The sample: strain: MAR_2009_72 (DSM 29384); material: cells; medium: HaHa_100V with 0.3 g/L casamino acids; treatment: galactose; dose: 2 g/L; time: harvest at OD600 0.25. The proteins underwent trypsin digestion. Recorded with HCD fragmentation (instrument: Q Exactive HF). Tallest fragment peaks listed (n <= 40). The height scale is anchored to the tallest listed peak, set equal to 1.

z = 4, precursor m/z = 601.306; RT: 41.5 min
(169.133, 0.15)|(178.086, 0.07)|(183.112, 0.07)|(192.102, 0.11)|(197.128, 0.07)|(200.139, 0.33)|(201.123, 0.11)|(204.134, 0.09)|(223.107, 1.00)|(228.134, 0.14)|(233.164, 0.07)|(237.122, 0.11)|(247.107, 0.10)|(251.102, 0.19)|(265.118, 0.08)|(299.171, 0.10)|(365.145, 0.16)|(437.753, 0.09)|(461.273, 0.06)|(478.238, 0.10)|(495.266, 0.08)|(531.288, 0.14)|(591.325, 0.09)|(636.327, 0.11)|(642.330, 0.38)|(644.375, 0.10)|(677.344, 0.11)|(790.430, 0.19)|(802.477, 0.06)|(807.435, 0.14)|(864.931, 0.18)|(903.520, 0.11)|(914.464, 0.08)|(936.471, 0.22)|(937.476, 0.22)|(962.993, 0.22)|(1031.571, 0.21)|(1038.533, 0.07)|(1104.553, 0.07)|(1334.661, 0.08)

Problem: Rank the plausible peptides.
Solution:
  SYNLPVGSHIMVDDGDKIKEGK (prob. 99%)

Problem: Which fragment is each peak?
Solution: 169.133 [int. PV-CO] | 197.128 [int. PV] | 204.134 [y2] | 223.107 [a2] | 251.102 [b2] | 365.145 [b3] | 437.753 [y8++] | 461.273 [y4] | 478.238 [int. PVGSH] | 495.266 [y9++] | 591.325 [int. PVGSHI] | 642.330 [y18+++] | 864.931 [y16++] | 914.464 [y17++] | 962.993 [y18++] | 1104.553 [y10] | 1334.661 [y12]
Probably co-isolated: AVGAIISNEISK (2+), giving 228.134 [b3] | 299.171 [b4] | 677.344 [y6] | 790.430 [y7] | 1031.571 [y10]